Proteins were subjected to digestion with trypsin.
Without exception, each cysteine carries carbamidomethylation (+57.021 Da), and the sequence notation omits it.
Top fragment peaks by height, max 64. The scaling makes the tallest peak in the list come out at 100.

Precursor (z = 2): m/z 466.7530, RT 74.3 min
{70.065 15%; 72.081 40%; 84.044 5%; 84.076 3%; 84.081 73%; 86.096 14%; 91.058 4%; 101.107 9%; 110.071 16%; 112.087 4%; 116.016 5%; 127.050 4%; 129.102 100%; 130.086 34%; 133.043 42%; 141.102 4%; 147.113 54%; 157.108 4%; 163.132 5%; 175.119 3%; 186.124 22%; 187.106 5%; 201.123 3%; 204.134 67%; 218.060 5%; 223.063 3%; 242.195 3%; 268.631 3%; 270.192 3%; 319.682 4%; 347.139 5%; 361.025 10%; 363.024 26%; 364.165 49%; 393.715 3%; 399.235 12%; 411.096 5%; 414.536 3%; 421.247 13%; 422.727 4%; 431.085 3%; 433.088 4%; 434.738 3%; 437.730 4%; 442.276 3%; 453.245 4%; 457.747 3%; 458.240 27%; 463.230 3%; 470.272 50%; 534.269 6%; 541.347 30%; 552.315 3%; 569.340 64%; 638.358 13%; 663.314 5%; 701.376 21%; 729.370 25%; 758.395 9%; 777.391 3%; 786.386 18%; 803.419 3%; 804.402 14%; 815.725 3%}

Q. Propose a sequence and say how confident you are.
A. RIEAVCGK - 99%

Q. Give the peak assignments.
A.
imm. V: 72.081
imm. E-H2O: 84.044
imm. K-NH3: 84.081
imm. L/I: 86.096
imm. K: 101.107
imm. R-NH3: 112.087
y1-H2O: 129.102
y1-NH3: 130.086
imm. C(cam): 133.043
y1: 147.113
y2-H2O: 186.124
y2-NH3: 187.106
y2: 204.134
int. CG: 218.060
a2: 242.195
b2: 270.192
y3-NH3: 347.139
y3: 364.165
b3: 399.235
a4: 442.276
b4-NH3: 453.245
p-H2O^2+: 457.747
p-NH3^2+: 458.240
y4: 463.230
b4: 470.272
y5: 534.269
a5: 541.347
b5-NH3: 552.315
b5: 569.340
y6: 663.314
a6: 701.376
b6: 729.370
a7: 758.395
b7: 786.386

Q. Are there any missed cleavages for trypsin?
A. Number missed: 1, directly after R1.

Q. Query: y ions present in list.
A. y1, y2, y3, y4, y5 and y6.